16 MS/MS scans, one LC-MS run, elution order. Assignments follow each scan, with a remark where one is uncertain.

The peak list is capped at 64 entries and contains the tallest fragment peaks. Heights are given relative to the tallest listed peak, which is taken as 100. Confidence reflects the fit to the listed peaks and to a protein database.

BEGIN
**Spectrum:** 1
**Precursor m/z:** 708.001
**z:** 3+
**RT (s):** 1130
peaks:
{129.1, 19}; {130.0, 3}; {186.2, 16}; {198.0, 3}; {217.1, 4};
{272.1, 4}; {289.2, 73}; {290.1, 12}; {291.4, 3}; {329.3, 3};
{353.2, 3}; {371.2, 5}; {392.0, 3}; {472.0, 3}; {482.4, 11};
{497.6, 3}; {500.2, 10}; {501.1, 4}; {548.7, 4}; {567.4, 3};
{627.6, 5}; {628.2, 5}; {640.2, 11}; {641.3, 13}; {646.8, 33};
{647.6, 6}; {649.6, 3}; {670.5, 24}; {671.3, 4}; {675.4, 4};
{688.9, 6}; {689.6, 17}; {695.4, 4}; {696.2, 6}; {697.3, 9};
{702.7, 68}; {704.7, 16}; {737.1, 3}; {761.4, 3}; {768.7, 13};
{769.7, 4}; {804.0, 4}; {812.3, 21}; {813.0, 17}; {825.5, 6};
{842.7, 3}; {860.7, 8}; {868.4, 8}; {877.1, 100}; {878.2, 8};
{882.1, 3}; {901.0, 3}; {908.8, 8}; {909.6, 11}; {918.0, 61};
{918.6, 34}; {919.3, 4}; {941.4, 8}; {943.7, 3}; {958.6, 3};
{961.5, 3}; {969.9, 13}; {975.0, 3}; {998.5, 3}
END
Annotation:
289.2	y2
812.3	y13^2+
704.7	y11^2+
186.2	b3 or b5^2+
768.7	y12^2+
640.2	y10^2+
500.2	b6
697.3	b8-H2O
371.2	b5
501.1	b6 isotope
272.1	y2-NH3
353.2	b5-H2O
567.4	y4
958.6	b10
Best candidate: GGAGKESQENAERLQYDNR
Assignment confidence: 0.98
Formula: C85H136N30O34 | Cleavages seen: 8 of 18 | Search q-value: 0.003

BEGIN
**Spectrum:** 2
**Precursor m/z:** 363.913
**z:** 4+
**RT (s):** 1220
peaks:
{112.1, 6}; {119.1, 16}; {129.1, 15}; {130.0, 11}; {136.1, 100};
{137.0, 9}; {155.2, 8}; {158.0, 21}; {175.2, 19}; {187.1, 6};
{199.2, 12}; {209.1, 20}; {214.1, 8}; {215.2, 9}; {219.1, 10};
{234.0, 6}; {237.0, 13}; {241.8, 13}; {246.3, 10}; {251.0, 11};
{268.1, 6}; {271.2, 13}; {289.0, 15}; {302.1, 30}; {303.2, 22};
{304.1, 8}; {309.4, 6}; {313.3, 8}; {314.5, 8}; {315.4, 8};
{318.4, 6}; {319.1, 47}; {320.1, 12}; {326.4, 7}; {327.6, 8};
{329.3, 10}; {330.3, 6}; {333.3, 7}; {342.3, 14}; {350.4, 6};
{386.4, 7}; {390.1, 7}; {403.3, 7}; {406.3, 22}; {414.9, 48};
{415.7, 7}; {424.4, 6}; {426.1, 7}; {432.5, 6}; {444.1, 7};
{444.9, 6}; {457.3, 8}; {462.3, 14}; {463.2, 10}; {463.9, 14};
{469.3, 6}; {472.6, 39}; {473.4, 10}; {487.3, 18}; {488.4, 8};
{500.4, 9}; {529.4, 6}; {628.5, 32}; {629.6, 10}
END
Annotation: -
Best candidate: unassigned

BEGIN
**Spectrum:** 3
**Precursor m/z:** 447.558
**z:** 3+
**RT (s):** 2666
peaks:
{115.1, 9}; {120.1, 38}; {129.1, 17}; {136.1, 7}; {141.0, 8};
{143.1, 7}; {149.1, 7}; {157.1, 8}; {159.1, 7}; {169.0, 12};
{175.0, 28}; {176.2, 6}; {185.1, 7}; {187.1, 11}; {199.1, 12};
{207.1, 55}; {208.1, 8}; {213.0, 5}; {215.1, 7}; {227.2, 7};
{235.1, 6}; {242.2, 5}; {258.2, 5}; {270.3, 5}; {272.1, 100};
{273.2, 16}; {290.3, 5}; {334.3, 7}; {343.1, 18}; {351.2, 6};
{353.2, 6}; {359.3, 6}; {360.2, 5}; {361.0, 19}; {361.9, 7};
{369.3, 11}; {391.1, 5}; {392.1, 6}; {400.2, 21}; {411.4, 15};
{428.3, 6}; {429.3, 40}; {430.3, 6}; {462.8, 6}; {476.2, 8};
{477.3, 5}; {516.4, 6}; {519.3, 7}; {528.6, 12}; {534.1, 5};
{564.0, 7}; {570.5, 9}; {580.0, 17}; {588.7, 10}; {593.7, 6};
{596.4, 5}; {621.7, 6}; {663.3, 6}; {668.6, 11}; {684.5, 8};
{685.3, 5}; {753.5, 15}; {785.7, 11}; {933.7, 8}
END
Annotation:
272.1	y6^3+
120.1	immonium F
175.0	y1
400.2	y3
343.1	y5^2+
528.6	y8^2+
187.1	a2
684.5	y5
564.0	y9^2+
215.1	b2
258.2	a3
Best candidate: VDALEEFHPQR
Assignment confidence: 0.50
Alternative assignments: something unlisted (0.50)

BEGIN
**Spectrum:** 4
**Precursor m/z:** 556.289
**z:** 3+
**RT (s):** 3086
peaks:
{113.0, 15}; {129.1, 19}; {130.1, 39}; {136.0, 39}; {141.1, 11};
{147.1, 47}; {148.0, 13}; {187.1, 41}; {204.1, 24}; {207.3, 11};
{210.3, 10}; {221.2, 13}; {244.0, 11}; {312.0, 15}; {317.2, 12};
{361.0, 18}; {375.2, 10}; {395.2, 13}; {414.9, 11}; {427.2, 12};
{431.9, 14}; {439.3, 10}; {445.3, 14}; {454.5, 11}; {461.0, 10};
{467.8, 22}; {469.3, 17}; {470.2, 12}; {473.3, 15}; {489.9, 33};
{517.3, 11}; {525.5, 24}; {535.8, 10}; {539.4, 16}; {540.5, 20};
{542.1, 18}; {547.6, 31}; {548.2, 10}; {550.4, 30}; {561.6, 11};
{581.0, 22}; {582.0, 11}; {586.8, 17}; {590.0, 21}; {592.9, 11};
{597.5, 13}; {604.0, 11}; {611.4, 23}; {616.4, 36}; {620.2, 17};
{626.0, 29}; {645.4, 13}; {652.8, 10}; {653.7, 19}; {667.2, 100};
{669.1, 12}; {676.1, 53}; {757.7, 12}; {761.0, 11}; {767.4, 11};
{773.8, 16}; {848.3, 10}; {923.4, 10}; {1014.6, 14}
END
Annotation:
676.1	b13^2+
147.1	y1
616.4	b12-H2O^2+
489.9	b9^2+
550.4	p-H2O^3+
204.1	y2
590.0	b11^2+
129.1	y1-H2O
539.4	b10^2+
395.2	b4-NH3
317.2	y3
592.9	y11^2+
454.5	b8^2+
761.0	b15^2+ or y15-H2O^2+
Best candidate: KPEGAWTHAVTATLGQ
Assignment confidence: 0.95
Formula: C74H115N21O23 | Cleavages seen: 8 of 15 | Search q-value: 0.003

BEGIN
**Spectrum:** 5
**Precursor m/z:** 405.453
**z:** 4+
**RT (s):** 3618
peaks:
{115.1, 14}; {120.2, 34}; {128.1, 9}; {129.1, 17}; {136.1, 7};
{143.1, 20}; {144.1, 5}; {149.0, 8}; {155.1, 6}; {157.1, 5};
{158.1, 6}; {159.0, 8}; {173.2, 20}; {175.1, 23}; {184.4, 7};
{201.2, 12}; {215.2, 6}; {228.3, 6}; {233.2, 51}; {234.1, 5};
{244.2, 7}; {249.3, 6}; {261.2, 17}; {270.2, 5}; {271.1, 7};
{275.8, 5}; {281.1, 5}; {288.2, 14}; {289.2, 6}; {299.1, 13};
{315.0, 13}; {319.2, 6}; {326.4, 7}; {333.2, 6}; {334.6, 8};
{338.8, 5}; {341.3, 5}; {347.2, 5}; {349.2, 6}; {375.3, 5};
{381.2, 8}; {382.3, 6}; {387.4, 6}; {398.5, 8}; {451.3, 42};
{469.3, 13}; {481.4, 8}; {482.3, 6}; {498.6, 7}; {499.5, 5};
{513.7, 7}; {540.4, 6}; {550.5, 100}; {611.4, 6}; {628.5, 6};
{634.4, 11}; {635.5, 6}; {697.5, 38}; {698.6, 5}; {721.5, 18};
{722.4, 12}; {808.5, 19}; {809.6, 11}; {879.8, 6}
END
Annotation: -
Best candidate: no peptide assigned

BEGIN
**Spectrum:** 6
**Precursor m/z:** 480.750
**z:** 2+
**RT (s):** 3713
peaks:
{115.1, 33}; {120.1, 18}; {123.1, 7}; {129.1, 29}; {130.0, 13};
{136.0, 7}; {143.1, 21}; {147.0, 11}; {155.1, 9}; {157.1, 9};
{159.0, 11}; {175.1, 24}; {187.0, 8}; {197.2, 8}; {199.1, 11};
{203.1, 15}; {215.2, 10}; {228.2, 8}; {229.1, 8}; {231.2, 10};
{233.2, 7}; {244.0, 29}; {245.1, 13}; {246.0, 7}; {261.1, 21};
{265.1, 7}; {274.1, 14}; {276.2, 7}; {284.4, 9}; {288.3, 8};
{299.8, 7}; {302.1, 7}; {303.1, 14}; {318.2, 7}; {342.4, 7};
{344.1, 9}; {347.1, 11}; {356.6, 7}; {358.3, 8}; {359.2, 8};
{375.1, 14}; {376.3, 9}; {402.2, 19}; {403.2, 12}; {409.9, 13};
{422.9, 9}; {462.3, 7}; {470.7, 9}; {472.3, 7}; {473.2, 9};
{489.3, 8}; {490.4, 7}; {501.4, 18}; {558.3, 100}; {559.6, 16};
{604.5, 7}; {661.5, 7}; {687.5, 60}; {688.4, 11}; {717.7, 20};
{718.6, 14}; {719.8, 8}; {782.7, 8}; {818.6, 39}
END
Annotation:
687.5	y6
818.6	y7
115.1	a2
175.1	y1
143.1	b2
402.2	b4
274.1	b3
409.9	y7^2+
688.4	y6 isotope
473.2	b5
229.1	y2-NH3
228.2	y2-H2O
359.2	y3
Best candidate: AAMQAELAR
Assignment confidence: 0.95
Formula: C39H69N13O13S | Cleavages seen: 6 of 8 | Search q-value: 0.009

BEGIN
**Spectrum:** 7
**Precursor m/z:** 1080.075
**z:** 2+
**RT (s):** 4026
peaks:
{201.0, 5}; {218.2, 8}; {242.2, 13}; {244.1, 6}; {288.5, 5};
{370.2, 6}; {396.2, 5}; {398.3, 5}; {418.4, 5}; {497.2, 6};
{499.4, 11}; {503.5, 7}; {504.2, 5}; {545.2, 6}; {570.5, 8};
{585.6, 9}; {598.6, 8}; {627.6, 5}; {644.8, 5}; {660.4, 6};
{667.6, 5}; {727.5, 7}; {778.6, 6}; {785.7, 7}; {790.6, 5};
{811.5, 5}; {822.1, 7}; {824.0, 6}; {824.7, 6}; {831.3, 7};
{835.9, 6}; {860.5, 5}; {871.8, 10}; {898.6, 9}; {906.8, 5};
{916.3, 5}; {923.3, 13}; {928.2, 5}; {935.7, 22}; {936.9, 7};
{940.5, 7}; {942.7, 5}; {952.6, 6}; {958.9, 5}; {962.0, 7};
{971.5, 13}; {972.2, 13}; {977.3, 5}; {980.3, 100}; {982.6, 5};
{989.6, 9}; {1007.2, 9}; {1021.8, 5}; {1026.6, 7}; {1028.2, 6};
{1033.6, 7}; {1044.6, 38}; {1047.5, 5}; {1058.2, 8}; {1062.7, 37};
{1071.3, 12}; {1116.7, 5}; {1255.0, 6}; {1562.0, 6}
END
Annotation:
980.3	y20^2+
1071.3	p-H2O^2+
499.4	y5 or b6
898.6	y8 or b11
218.2	y2
570.5	a7
1562.0	y15
811.5	b10
Best candidate: VTPGSGVAAASSYLRENPLAKA
Assignment confidence: 0.45
Alternative assignments: something unlisted (0.55)

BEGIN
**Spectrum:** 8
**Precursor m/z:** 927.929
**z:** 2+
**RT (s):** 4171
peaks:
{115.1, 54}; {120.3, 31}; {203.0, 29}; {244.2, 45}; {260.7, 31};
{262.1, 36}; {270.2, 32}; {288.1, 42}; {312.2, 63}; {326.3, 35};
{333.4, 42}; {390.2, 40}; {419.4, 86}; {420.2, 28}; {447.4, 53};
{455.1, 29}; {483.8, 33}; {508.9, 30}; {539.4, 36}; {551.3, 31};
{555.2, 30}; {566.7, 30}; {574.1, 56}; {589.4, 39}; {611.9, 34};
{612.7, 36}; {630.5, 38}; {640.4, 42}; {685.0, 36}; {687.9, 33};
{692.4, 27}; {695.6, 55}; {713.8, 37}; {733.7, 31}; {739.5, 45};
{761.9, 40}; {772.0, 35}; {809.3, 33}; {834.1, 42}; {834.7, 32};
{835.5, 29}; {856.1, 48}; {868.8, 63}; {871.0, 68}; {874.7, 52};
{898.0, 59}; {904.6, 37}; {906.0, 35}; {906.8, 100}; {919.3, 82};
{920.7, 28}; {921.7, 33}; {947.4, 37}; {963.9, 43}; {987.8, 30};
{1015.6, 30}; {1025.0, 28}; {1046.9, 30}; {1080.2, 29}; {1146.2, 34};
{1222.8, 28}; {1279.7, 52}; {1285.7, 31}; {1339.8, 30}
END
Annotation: -
Best candidate: unassigned

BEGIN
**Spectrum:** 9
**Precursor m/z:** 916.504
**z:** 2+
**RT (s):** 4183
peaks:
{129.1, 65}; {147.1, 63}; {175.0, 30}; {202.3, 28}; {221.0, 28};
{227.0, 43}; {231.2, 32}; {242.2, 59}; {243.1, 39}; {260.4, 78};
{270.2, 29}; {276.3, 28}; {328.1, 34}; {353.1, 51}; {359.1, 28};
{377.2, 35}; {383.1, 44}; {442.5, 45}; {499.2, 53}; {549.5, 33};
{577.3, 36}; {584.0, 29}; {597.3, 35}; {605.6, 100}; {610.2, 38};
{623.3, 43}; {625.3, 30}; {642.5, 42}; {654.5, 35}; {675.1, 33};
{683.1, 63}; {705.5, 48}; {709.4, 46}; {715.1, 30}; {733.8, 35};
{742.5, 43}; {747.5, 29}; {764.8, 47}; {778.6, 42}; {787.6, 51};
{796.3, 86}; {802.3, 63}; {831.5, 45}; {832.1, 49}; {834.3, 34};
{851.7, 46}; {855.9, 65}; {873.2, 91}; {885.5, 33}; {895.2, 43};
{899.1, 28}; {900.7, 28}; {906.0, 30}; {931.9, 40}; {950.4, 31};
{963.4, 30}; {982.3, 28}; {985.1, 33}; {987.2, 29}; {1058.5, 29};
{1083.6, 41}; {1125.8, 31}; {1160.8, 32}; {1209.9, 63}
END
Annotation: -
Best candidate: unknown

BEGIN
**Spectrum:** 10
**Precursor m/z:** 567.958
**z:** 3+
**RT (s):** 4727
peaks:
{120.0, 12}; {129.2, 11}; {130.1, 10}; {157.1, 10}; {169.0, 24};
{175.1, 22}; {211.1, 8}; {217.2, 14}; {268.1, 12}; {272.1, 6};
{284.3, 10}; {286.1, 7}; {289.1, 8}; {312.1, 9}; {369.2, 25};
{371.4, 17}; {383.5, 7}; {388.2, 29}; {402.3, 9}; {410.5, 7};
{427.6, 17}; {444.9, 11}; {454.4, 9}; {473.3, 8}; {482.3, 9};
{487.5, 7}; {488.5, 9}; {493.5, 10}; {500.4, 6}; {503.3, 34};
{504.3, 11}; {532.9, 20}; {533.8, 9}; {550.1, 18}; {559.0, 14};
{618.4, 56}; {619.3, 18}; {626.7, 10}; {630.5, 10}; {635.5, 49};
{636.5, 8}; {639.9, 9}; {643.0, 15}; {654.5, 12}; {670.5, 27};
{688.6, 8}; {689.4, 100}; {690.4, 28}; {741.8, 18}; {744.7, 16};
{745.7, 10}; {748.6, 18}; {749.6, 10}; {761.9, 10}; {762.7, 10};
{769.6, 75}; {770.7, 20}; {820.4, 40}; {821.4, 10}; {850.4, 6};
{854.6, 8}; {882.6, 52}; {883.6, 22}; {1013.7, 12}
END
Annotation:
689.4	y6
769.6	b7
618.4	y5
882.6	b8
820.4	y7
503.3	y4
388.2	y3
690.4	y6 isotope
670.5	b6
175.1	y1
883.6	b8 isotope
770.7	b7 isotope
619.3	y5 isotope
1013.7	b9
504.3	y4 isotope
821.4	y7 isotope
157.1	y1-H2O
482.3	b4-H2O
289.1	y2
211.1	b2-H2O
500.4	b4
272.1	y2-NH3
Best candidate: DIRDLGVLMADDVNR
Assignment confidence: 0.99
Formula: C70H120N22O25S | Cleavages seen: 10 of 14 | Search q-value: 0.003

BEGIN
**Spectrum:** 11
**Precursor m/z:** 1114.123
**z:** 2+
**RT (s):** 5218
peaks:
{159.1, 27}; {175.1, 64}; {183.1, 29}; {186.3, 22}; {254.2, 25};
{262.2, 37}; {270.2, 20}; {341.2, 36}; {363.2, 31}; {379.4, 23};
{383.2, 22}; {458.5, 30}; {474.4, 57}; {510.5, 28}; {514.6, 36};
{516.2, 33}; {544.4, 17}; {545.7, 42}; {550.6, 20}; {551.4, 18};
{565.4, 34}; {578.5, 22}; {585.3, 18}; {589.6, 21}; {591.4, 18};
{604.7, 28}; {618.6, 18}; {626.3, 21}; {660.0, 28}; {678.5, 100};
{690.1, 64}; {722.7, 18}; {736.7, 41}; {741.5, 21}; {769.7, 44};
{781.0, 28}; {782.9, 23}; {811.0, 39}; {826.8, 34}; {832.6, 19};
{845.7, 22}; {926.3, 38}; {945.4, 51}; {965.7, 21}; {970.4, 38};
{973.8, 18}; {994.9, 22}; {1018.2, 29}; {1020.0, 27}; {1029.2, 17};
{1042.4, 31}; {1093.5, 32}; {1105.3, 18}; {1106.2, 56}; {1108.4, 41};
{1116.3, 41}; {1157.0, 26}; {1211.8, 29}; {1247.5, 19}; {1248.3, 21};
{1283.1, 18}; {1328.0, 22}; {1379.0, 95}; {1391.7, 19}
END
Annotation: -
Best candidate: unassigned

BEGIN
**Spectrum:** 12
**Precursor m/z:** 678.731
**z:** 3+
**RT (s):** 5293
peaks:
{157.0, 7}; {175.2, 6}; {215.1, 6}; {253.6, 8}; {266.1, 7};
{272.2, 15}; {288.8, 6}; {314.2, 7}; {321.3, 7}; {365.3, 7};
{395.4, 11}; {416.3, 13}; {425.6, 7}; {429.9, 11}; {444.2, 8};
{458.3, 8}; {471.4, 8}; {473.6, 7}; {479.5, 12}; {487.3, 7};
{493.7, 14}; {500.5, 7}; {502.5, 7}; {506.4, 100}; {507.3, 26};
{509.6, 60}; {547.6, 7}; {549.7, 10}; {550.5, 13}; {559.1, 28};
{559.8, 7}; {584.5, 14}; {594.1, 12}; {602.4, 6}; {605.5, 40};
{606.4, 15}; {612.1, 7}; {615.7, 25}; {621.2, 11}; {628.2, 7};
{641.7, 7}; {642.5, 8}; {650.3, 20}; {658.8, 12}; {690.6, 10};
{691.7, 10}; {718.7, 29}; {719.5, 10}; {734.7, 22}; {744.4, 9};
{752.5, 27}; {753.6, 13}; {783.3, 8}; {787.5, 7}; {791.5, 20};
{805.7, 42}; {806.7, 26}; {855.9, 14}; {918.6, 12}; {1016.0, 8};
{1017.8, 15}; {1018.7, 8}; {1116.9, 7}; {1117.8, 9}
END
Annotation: -
Best candidate: not identified

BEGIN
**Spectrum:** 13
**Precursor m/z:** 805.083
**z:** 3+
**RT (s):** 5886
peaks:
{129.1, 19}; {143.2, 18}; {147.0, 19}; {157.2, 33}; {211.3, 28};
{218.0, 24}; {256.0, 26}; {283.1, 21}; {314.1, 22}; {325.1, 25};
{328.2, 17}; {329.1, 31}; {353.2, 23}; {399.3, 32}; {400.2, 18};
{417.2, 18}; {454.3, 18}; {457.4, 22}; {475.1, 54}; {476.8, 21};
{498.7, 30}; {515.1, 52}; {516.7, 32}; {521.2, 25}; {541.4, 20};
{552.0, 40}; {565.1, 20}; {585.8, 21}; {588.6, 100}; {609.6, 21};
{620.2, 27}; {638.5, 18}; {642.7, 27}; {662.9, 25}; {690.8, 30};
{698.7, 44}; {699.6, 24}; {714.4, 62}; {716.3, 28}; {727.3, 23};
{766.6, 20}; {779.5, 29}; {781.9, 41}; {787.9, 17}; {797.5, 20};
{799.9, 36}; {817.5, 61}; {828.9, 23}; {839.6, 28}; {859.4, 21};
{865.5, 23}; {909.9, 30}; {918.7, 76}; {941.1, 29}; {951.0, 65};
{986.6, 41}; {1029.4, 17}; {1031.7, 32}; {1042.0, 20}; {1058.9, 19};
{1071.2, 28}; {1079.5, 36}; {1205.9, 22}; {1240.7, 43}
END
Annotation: -
Best candidate: no reliable match

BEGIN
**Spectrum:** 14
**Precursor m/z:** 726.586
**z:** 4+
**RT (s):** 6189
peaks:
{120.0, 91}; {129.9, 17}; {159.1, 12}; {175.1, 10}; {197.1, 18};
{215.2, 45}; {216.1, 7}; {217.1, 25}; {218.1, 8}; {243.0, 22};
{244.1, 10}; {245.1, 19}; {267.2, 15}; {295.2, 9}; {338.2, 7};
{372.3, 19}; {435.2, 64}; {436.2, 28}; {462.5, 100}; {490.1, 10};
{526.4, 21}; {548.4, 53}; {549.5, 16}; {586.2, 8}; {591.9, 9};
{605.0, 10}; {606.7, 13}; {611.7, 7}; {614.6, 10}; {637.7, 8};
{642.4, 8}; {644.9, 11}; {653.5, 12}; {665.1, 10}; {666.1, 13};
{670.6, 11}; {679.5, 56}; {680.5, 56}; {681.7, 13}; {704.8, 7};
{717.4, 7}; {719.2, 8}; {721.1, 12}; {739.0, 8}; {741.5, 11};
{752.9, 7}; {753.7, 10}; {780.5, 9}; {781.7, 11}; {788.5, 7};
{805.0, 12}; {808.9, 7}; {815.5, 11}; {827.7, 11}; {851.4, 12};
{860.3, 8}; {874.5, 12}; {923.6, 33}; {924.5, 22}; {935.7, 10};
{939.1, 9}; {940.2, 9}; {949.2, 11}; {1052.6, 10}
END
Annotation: -
Best candidate: not identified

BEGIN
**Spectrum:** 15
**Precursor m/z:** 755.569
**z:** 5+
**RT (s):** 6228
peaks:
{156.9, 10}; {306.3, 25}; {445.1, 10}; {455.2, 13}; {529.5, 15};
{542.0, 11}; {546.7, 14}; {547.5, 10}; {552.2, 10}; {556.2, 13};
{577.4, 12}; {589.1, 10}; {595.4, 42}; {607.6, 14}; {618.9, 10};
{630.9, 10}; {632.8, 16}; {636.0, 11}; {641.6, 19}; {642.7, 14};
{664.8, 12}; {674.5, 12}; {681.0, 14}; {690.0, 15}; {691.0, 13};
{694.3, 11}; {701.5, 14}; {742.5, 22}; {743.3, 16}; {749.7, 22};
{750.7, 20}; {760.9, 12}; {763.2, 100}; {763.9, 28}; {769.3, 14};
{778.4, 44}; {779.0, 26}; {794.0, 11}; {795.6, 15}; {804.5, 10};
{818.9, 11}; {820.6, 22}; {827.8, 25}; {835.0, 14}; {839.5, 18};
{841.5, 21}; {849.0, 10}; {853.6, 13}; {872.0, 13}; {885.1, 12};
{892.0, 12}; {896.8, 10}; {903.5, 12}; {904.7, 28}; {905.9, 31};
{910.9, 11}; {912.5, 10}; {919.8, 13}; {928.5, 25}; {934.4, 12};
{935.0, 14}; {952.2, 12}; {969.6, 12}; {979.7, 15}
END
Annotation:
763.2	y14^2+
904.7	y17^2+
742.5	b12^2+
892.0	b15^2+
969.6	y8
912.5	y7
Best candidate: WFMQPQHMNPADAVEALGLLGADQALGHHWGTFK
Assignment confidence: 0.70
Alternative assignments: something unlisted (0.30)

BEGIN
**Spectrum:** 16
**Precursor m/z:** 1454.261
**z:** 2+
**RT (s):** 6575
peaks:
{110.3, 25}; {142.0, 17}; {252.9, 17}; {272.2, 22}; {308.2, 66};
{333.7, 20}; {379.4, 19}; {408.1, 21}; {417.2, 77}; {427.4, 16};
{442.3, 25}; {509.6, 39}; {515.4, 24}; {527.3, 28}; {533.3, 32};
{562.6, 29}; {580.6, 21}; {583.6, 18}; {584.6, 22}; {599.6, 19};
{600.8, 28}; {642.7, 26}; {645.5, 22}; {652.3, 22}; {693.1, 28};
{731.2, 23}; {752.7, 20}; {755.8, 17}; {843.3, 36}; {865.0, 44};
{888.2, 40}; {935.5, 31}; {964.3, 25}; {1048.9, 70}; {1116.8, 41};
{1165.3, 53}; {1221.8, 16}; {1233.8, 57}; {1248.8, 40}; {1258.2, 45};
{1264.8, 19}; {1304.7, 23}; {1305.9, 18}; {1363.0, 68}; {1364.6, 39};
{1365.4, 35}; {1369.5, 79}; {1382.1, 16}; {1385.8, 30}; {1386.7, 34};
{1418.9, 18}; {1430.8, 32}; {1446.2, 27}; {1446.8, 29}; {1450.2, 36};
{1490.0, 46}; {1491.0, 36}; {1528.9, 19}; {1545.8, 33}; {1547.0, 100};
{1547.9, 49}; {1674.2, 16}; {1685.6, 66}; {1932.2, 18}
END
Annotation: -
Best candidate: no peptide assigned

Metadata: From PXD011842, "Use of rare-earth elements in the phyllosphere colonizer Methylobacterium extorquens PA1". Sample origin: Methylorubrum extorquens PA1. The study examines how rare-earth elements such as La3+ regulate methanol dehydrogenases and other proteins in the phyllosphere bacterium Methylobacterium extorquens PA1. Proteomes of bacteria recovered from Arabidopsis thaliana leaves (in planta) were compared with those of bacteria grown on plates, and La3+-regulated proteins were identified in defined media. Sample details: strain: PA1; material: bacterial cells. Cleavage enzyme: trypsin. How were the spectra acquired? On Orbitrap Fusion, using HCD. The fragment scans are low resolution (about ±0.5 m/z).